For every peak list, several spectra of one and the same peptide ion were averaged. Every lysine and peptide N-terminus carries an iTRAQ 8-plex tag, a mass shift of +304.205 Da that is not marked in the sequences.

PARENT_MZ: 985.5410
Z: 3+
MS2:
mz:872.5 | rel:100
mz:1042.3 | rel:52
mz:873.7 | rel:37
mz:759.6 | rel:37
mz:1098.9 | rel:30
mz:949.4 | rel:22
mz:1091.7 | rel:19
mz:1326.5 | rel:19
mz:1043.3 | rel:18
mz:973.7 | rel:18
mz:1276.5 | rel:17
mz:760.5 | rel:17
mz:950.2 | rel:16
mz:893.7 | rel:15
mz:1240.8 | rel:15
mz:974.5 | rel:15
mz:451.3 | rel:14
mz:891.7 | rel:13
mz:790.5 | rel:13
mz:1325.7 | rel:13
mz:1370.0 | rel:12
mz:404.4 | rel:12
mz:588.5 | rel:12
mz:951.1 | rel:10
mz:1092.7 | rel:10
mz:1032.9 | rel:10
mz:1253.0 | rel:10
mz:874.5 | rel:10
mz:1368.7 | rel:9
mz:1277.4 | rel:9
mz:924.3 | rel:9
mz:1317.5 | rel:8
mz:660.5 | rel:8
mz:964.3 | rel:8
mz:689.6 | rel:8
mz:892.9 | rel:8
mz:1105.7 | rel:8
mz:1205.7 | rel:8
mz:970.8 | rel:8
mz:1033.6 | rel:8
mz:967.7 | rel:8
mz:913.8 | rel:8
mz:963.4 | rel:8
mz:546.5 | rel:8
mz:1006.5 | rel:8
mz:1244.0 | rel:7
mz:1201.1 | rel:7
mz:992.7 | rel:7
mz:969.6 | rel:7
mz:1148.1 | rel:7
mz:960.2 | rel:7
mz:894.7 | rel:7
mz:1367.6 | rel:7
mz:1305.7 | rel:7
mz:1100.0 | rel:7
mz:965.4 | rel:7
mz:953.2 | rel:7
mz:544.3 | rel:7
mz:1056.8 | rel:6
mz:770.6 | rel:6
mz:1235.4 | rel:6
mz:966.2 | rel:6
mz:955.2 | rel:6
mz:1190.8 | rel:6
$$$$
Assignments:
m/z 404.4: b1
m/z 451.3: y1
m/z 588.5: y2
m/z 660.5: b4
m/z 689.6: y3
m/z 759.6: b5
m/z 760.5: b5+i
m/z 770.6: y11^2
m/z 790.5: y4
m/z 872.5: b6
m/z 873.7: b6+i
m/z 891.7: y5
m/z 892.9: y5+i
m/z 969.6: b7
m/z 992.7: y6
m/z 1032.9: b17^2
m/z 1042.3: y16^2
m/z 1056.8: b8
m/z 1091.7: y7
m/z 1092.7: y7+i
m/z 1098.9: y17^2
m/z 1148.1: y18^2
m/z 1190.8: y8
m/z 1240.8: y20^2
m/z 1253.0: b21^2
m/z 1276.5: y21^2
m/z 1305.7: y9
Proposed peptide: VAANVIPSPFDYADVVTTTTHK, probability 99%
Chemical formula: C120[13C]14H212N32[15N]2O40
Monoisotopic mass: 2953.6010 Da
Intensity explained: 57%
Protein match: Serine hydroxymethyltransferase 1, mitochondrial (SHM1, Q9SZJ5)
Protein positions: 265-286
Protein's organism: Arabidopsis thaliana
Residues the ladder does not order: A3-N4, P9-D11, Y12-A13

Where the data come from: The sample comes from Arabidopsis thaliana. Ion dissociation was performed by CID. Fragments were measured at unit resolution, so match them within 0.5 m/z.